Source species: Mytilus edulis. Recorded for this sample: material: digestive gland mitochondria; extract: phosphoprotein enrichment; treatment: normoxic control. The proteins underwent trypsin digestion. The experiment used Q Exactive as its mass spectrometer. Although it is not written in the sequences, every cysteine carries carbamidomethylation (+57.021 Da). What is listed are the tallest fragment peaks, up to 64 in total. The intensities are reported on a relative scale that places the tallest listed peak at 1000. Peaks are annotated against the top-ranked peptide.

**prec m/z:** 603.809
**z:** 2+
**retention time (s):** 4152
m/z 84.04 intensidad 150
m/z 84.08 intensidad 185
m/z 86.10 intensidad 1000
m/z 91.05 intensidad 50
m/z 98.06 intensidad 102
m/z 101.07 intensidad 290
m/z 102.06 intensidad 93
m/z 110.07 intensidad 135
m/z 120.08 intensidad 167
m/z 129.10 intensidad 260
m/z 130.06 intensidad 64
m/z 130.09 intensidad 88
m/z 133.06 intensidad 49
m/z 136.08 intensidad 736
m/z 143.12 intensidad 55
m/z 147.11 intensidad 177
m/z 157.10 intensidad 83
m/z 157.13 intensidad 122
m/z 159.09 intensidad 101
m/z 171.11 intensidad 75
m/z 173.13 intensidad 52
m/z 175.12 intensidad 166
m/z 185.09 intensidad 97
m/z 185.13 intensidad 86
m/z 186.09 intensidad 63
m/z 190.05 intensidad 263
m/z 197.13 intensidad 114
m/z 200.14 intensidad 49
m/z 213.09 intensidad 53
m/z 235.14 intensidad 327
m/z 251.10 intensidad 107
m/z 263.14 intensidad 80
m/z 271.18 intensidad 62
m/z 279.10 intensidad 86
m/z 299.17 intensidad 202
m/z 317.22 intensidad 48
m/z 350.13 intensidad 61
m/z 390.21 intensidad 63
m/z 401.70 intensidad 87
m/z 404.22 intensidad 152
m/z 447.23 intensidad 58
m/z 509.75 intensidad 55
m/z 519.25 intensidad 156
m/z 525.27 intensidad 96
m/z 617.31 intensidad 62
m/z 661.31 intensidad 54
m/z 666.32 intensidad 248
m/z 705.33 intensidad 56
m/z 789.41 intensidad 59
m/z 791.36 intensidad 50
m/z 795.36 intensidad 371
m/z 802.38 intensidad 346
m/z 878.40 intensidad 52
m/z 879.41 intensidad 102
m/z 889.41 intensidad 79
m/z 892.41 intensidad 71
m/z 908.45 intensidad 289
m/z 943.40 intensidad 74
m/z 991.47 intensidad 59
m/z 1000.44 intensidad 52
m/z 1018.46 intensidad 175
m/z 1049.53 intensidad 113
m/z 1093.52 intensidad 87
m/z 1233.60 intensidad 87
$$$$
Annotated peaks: 84.04 (imm. E-H2O); 86.10 (imm. L/I); 101.07 (imm. Q); 102.06 (imm. E); 120.08 (imm. F); 143.12 (a2); 171.11 (b2); 175.12 (y1); 271.18 (a3); 299.17 (b3); 404.22 (y3); 509.75 (y8-H2O++); 519.25 (y4); 666.32 (y5); 795.36 (y6); 908.45 (y7); 1093.52 (y9)
Rank 1: LGQIEFDQTR
Chance of being right: 0.99
Explained intensity: 40%
Bonds covered: 8 of 9
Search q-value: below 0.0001
Measured neutral mass: 1205.603 Da